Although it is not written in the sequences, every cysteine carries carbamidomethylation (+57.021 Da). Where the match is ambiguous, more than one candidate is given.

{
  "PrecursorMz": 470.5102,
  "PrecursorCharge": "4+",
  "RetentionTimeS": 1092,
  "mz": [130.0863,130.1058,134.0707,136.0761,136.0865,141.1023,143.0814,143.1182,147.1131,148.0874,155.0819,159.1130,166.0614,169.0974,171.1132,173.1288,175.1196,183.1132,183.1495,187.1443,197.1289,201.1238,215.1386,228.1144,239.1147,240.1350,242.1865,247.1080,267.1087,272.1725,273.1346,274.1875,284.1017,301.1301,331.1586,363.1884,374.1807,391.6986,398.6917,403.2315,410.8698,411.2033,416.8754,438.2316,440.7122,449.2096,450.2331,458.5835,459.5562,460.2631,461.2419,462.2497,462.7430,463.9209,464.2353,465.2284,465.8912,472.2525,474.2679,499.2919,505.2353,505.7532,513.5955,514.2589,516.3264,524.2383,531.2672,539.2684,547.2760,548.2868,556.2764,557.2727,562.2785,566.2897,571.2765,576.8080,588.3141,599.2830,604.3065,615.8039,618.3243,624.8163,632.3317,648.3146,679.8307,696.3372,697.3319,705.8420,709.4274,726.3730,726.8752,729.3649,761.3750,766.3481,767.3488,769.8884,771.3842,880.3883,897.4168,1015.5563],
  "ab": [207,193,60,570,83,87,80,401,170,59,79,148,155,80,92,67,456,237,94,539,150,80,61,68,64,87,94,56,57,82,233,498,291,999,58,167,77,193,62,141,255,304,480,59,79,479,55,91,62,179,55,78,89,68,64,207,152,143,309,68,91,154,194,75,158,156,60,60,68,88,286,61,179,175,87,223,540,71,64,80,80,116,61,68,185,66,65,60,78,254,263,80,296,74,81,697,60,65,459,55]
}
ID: LKVSGNQHEELQNVRK
Confidence: high, 99%
Cleavages seen: 8 of 15
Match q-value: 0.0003
Peak assignments: 769.8884 [y13(2+)], 761.3750 [y13-NH3(2+)], 726.8752 [y12(2+) M+1], 726.3730 [y12(2+)], 576.8080 [y9(2+)], 130.0863 [y1-NH3], 513.5955 [y13(3+)], 147.1131 [y1], 516.3264 [y4], 242.1865 [b2], 618.3243 [b11(2+)], 632.3317 [y10-NH3(2+)], 1015.5563 [y8]

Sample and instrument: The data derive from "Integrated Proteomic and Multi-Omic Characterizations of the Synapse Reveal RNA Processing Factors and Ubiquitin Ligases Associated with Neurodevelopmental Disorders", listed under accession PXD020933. Species in the dataset: Homo sapiens and Mus musculus. Sample details: strain: hiPSC-derived induced neurons; material: induced neurons; time: 3 weeks; extract: postsynaptic density fraction. The protease here was trypsin. How were the spectra acquired? On Q Exactive, using HCD.